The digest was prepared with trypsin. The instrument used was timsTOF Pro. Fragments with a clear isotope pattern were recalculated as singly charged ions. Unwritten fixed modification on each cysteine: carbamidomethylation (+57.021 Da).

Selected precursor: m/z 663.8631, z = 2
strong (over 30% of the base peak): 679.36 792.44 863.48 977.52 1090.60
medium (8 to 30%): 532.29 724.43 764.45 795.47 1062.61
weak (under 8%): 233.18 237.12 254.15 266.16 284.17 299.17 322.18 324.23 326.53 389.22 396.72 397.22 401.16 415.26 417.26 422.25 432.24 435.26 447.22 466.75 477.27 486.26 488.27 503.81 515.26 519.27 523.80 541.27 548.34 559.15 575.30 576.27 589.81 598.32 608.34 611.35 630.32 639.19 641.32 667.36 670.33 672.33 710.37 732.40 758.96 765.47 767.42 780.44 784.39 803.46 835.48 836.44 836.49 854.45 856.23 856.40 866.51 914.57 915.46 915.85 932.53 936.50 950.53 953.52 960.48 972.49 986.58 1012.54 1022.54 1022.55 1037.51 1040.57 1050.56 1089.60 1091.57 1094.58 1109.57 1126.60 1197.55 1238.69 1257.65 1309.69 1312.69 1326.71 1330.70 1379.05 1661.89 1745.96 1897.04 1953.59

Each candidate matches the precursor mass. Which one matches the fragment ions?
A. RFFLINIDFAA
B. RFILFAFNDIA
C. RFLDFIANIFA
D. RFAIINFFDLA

C fits best. Counting the matched b and y ions gives 0 for A, 1 for B, 10 for C and 0 for D.

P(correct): 0.99
Marked peaks: y2 237.12, IAN internal 299.17, b6 2+ 396.72, b3 417.26, b7 2+ 432.24, y4-NH3 447.22, b4-NH3 515.26, b4 532.29, b5 679.36, a6 764.45, b6 792.44, a7 835.48, b7 863.48, b8-NH3 960.48, b8 977.52, a9 1062.61, b9 1090.60